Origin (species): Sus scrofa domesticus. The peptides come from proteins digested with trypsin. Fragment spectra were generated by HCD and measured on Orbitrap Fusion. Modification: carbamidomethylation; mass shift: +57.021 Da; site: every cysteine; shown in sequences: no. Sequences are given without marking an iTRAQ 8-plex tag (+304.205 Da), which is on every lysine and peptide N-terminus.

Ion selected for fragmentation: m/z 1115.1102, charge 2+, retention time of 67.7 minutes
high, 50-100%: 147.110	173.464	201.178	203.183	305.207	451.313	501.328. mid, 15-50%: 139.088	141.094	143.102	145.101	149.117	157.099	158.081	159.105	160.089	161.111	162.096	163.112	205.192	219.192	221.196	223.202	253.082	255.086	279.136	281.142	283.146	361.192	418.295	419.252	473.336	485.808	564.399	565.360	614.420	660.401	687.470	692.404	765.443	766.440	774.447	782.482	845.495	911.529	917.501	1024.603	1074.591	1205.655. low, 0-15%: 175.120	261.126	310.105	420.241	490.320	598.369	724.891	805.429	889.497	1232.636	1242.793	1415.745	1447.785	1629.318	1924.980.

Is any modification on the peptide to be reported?
None.

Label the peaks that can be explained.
{"y1": 451.313, "a2": 473.336, "b2": 501.328, "y2": 564.399, "b3": 614.420, "y4-NH3": 765.443, "b4": 774.447, "y4": 782.482, "b5": 845.495, "y5": 911.529, "y6": 1024.603, "b7": 1074.591, "b8": 1205.655, "b10": 1447.785}

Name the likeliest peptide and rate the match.
- PVICATQMLESMIK 0.99

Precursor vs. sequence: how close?
With a calculated m/z of 1115.1169, the error comes to -6.0 ppm.

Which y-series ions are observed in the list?
y1, y2, y4, y5 and y6.